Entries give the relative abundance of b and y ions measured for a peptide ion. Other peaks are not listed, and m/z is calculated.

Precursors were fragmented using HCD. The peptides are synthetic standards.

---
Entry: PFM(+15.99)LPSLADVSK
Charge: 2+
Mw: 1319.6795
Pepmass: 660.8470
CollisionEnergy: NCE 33
m_z: [147.113, 234.145, 245.128, 333.213, 392.164, 408.727, 448.240, 505.248, 519.277, 632.361, 719.393, 802.417, 816.446, 929.530, 988.481, 1076.566, 1223.634]
I: [87, 132, 251, 76, 569, 20, 70, 121, 71, 42, 67, 25, 999, 294, 59, 126, 43]
ion: ["y1", "y2", "b2", "y3", "b3", "y8(2+)", "y4", "b4", "y5", "y6", "y7", "b7", "y8", "y9", "b9", "y10", "y11"]

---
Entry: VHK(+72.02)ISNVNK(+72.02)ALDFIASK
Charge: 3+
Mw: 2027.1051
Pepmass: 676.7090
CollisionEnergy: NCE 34
m_z: [147.113, 234.145, 237.135, 305.182, 319.187, 376.208, 418.266, 425.743, 437.251, 532.803, 550.335, 565.334, 582.822, 589.824, 637.367, 680.361, 751.410, 793.445, 796.438, 850.478, 864.483, 964.521, 1064.599, 1164.637, 1178.642, 1235.674]
I: [215, 252, 368, 469, 41, 44, 178, 123, 704, 81, 374, 294, 458, 31, 116, 590, 439, 875, 43, 480, 999, 301, 273, 57, 217, 65]
ion: ["y1", "y2", "b2", "y3", "b5(2+)", "b6(2+)", "y4", "b7(2+)", "b3", "y9(2+)", "b4", "y5", "b9(2+)", "y10(2+)", "b5", "y6", "b6", "y7", "y14(2+)", "b7", "y8", "b8", "y9", "b9", "y10", "b10"]

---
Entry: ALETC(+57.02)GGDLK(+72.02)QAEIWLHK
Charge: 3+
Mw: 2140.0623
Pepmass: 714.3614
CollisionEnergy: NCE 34
m_z: [147.113, 185.128, 284.172, 314.171, 397.256, 583.335, 612.840, 696.419, 783.917, 825.462, 896.499, 1024.557, 1224.674, 1566.828]
I: [420, 999, 660, 215, 274, 529, 120, 280, 210, 243, 710, 589, 409, 173]
ion: ["y1", "b2", "y2", "b3", "y3", "y4", "y9(2+)", "y5", "y13(2+)", "y6", "y7", "y8", "y9", "y13"]

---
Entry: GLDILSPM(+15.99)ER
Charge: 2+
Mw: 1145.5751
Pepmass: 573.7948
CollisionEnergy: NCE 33
m_z: [171.113, 175.119, 286.140, 304.162, 399.224, 748.366, 861.450]
I: [52, 229, 22, 54, 237, 999, 27]
ion: ["b2", "y1", "b3", "y2", "b4", "y6", "y7"]

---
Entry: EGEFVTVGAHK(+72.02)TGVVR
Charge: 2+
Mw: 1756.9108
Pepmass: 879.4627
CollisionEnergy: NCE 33
m_z: [175.119, 187.071, 274.187, 316.114, 430.277, 463.182, 498.783, 531.325, 548.317, 562.251, 598.841, 648.375, 663.298, 721.909, 731.441, 868.500, 939.537, 996.559, 1027.484, 1095.627, 1196.675, 1295.743, 1442.811]
I: [228, 55, 31, 275, 68, 124, 57, 111, 63, 39, 168, 47, 34, 62, 125, 262, 160, 999, 28, 387, 838, 200, 59]
ion: ["y1", "b2", "y2", "b3", "y4", "b4", "y9(2+)", "y5", "y10(2+)", "b5", "y11(2+)", "y12(2+)", "b6", "y13(2+)", "y6", "y7", "y8", "y9", "b10", "y10", "y11", "y12", "y13"]

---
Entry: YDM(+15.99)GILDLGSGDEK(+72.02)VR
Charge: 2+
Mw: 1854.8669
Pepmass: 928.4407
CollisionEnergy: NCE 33
m_z: [175.119, 274.187, 279.098, 426.133, 474.303, 483.154, 596.238, 603.346, 718.373, 775.394, 862.427, 919.448, 1032.532, 1147.559, 1260.643, 1373.727, 1430.749]
I: [325, 83, 88, 170, 142, 314, 136, 209, 45, 146, 208, 871, 575, 674, 999, 85, 183]
ion: ["y1", "y2", "b2", "b3", "y3", "b4", "b5", "y4", "y5", "y6", "y7", "y8", "y9", "y10", "y11", "y12", "y13"]

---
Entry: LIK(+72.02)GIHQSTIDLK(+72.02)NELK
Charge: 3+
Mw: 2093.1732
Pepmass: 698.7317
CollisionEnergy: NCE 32
m_z: [147.113, 227.175, 260.197, 352.203, 367.732, 427.292, 475.277, 484.313, 503.282, 597.397, 703.398, 734.456, 749.399, 816.483, 834.452, 853.478, 931.509, 934.510, 949.547, 991.052, 1044.594, 1050.594, 1145.641, 1163.678, 1232.673, 1278.705, 1497.791]
I: [471, 402, 163, 39, 56, 191, 34, 74, 165, 25, 410, 50, 269, 61, 93, 28, 419, 999, 165, 141, 153, 24, 225, 37, 249, 46, 38]
ion: ["y1", "b2", "y2", "y5(2+)", "b6(2+)", "b3", "b8(2+)", "b4", "y4", "b5", "y5", "b6", "y12(2+)", "y6", "y14(2+)", "b14(2+)", "y7", "y15(2+)", "b8", "y16(2+)", "y8", "b9", "y9", "b10", "y10", "b11", "y12"]

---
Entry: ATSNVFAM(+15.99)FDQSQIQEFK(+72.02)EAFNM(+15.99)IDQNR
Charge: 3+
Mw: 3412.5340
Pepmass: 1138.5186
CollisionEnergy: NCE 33
m_z: [173.092, 175.119, 289.162, 374.167, 417.220, 473.235, 532.247, 620.304, 645.331, 691.341, 727.341, 792.367, 838.376, 906.410, 985.445, 1053.478, 1100.472, 1124.515, 1228.530, 1253.558, 1254.573, 1315.562, 1443.621, 1453.674, 1556.705, 1600.742, 1729.785, 1857.844]
I: [155, 343, 288, 123, 999, 420, 798, 158, 400, 101, 31, 273, 163, 534, 49, 434, 57, 554, 81, 539, 283, 56, 54, 207, 51, 186, 60, 51]
ion: ["b2", "y1", "y2", "b4", "y3", "b5", "y4", "b6", "y5", "b7", "y11(2+)", "y6", "b8", "y7", "b9", "y8", "b10", "y9", "b11", "y10", "b21(2+)", "b12", "b13", "y11", "b14", "y12", "y13", "y14"]

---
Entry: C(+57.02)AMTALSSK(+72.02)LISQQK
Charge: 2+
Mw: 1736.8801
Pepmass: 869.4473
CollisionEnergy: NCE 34
m_z: [147.113, 275.171, 403.230, 490.262, 603.346, 716.430, 916.546, 1003.578, 1022.465, 1090.610, 1203.694, 1274.731, 1375.779, 1506.820]
I: [238, 178, 104, 999, 307, 256, 179, 330, 83, 819, 507, 360, 331, 146]
ion: ["y1", "y2", "y3", "y4", "y5", "y6", "y7", "y8", "b9", "y9", "y10", "y11", "y12", "y13"]

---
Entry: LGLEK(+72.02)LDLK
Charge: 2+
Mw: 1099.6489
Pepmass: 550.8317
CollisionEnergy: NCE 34
m_z: [147.113, 171.113, 260.197, 284.197, 375.224, 465.779, 488.308, 613.356, 688.424, 817.467, 841.467, 930.551, 987.572]
I: [548, 231, 754, 98, 219, 70, 211, 91, 520, 658, 85, 270, 999]
ion: ["y1", "b2", "y2", "b3", "y3", "y7(2+)", "y4", "b5", "y5", "y6", "b7", "y7", "y8"]

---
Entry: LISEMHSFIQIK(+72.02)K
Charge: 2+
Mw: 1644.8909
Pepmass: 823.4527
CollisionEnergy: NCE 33
m_z: [147.113, 227.175, 314.207, 347.229, 443.250, 460.313, 536.811, 588.372, 602.331, 701.456, 710.369, 711.349, 766.911, 798.381, 848.524, 935.556, 945.450, 1058.534, 1072.615, 1186.593, 1203.655, 1299.677, 1419.730]
I: [531, 352, 232, 999, 64, 171, 96, 206, 65, 166, 189, 261, 88, 219, 114, 435, 254, 238, 492, 364, 173, 217, 298]
ion: ["y1", "b2", "b3", "y2", "b4", "y3", "y8(2+)", "y4", "y9(2+)", "y5", "y11(2+)", "b6", "y12(2+)", "b7", "y6", "y7", "b8", "b9", "y8", "b10", "y9", "b11", "y11"]

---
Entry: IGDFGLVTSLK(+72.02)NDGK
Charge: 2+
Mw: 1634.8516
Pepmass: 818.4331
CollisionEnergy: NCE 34
m_z: [147.113, 171.113, 204.134, 286.140, 319.161, 433.204, 433.208, 490.230, 603.314, 633.320, 702.382, 746.404, 803.430, 833.436, 934.484, 1033.552, 1146.636, 1203.658, 1203.662, 1350.726, 1522.775]
I: [169, 431, 139, 578, 133, 460, 460, 338, 107, 448, 38, 206, 33, 437, 999, 730, 172, 340, 340, 57, 41]
ion: ["y1", "b2", "y2", "b3", "y3", "y4", "b4", "b5", "b6", "y5", "b7", "y6", "b8", "y7", "y8", "y9", "y10", "y11", "b11", "y12", "y14"]

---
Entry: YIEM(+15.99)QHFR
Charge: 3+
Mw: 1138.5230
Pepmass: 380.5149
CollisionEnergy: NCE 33
m_z: [175.119, 230.127, 277.155, 294.156, 322.187, 367.674, 432.195, 459.246, 488.737, 587.305, 734.340, 863.383]
I: [920, 173, 27, 33, 999, 127, 177, 806, 58, 622, 177, 132]
ion: ["y1", "y3(2+)", "b2", "y4(2+)", "y2", "y5(2+)", "y6(2+)", "y3", "y7(2+)", "y4", "y5", "y6"]